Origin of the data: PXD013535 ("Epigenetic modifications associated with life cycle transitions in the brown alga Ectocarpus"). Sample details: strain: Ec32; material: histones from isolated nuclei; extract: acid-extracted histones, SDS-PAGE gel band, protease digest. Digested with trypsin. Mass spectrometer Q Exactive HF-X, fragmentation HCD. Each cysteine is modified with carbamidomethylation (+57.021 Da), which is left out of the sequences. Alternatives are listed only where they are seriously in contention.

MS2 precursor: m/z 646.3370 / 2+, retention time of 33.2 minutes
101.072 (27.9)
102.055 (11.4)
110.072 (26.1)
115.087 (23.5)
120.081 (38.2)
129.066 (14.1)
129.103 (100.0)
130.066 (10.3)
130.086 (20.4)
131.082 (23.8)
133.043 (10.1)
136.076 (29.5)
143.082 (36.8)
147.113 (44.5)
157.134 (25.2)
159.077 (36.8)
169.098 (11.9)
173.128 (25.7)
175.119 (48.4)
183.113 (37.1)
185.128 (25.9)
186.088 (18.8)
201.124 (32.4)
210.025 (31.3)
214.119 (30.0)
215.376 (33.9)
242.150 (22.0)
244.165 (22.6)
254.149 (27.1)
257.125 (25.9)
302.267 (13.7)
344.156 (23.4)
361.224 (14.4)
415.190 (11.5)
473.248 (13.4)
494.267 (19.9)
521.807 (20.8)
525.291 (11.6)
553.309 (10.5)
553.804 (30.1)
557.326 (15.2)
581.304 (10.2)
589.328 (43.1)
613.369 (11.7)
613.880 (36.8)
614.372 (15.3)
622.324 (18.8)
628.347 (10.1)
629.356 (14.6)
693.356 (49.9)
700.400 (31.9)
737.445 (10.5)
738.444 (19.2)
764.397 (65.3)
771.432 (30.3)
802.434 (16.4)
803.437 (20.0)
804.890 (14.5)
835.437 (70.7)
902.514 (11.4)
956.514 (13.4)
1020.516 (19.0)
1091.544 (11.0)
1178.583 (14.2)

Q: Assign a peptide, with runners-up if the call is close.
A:
1) ISAGQAAAQSM[+15.9949]LK	0.99

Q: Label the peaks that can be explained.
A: y1 +K 147.113, y4 +SM[+15.9949]L 494.267, y5 +Q 622.324, y6 +A 693.356, y7 +A 764.397, y8 +A 835.437, y10 +GQ 1020.516, y11 +A 1091.544, y12 +S 1178.583, b2 +IS 201.124, y1-H2O 129.103, y1-NH3 130.086, y7-CH4SO 700.400, y8-CH4SO 771.432, y9-H2O++ 473.248, y10-CH4SO 956.514, b2-H2O 183.113, b3-H2O 254.149, b7-H2O 581.304, a2 173.128, a3 244.165, AAA internal 214.119, AGQ internal 257.125, SAGQ internal 344.156, immonium Q 101.072

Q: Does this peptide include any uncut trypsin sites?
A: Missed sites: 0.

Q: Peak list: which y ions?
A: y1, y4, y5, y6, y7, y8, y10, y11 and y12.

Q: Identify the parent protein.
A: Pyruvate, phosphate dikinase (PPDK, D8LI11), residues 911 to 923.